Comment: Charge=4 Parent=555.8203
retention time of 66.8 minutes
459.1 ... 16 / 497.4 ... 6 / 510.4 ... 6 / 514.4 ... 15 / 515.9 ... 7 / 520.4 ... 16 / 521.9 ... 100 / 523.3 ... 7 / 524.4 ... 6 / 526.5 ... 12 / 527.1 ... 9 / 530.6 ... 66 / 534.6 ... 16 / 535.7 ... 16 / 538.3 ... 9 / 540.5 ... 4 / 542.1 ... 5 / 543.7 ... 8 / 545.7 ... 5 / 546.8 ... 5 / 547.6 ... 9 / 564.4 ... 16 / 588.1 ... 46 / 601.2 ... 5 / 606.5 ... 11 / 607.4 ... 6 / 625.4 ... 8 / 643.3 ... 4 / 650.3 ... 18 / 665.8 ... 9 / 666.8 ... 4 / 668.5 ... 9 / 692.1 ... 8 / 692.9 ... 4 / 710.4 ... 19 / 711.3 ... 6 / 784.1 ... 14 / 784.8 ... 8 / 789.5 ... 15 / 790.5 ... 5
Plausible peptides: no peptide assigned

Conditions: The sample: material: liver. The proteins were cleaved with trypsin. Fragmentation was carried out by CID. Fragments were measured at unit resolution, so match them within 0.5 m/z.